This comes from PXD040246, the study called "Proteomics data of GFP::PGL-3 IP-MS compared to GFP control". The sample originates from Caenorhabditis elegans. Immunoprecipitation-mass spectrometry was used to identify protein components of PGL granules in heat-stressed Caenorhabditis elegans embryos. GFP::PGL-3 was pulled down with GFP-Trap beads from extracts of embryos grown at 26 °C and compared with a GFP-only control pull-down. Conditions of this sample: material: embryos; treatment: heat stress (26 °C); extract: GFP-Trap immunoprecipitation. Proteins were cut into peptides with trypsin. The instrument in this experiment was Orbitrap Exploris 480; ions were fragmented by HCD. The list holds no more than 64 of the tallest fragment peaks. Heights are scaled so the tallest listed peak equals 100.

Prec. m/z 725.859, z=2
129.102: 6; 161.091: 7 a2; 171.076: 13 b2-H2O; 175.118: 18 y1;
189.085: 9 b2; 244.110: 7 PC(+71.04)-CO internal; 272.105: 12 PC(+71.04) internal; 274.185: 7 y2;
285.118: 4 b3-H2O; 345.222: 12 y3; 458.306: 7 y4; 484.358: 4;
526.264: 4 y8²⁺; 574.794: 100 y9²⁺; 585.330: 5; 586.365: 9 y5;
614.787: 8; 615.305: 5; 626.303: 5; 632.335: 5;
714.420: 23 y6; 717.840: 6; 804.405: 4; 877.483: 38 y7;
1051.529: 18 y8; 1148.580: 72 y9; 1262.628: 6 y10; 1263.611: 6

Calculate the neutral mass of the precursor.
(m/z − 1.00728) × 2 = 1449.703 Da.

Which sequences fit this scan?
STNPC(+71.04)YQQLAVR
Estimated probability: 90%
Also possible: none found

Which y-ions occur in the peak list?
y1, y2, y3, y4, y5, y6, y7, y8, y9 and y10.

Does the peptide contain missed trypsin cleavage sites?
Count: 0.

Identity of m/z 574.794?
What appears at m/z 574.794 is y9²⁺, namely the last 9 residues (PCYQQLAVR), charge 2+.